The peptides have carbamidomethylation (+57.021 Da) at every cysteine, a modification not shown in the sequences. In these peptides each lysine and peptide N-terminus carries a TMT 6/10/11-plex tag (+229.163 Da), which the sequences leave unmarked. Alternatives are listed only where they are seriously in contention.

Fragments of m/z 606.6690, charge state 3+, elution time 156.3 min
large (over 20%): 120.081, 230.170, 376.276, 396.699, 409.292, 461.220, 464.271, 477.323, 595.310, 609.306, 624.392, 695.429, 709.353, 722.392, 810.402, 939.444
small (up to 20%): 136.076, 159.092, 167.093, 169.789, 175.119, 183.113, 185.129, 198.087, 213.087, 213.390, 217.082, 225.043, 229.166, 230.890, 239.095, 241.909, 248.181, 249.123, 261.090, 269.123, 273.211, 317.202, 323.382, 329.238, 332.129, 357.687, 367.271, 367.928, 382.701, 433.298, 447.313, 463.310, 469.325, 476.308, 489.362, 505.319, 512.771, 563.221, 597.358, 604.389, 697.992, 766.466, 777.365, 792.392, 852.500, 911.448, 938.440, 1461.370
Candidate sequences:
- SFMNTELAAFTK	firm, 99%
PTMs: only the fixed ones | Elemental formula: C77[13C]8H134N16[15N]2O23S | Theoretical neutral mass: 1816.9799 Da | Precursor error: +2.9 ppm | Backbone bonds with an ion: 11 of 11 | Protein's organism: Homo sapiens | Termini: one end was not made by the enzyme | Residues the ladder does not order: none
Marked peaks: 120.081 immonium F | 185.129 internal LA | 230.170 intact tag | 249.123 internal FT | 317.202 b1+ | 376.276 y1+ | 464.271 b2+ | 477.323 y2+ | 595.310 b3+ | 624.392 y3+ | 695.429 y4+ | 709.353 b4+ | 766.466 y5+ | 792.392 b5-H2O+ | 810.402 b5+ | 911.448 a6+ | 939.444 b6+

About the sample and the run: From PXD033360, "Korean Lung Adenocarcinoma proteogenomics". The biological source of the sample is Homo sapiens. Sample details: material: lung tissue; clinical group: never-smoker lung adenocarcinoma without EGFR or ALK alteration; extract: tryptic peptides, high-pH reversed-phase fraction, global proteome; fraction: 12. Protein cleavage by trypsin. Data were collected with HCD fragmentation on Q Exactive.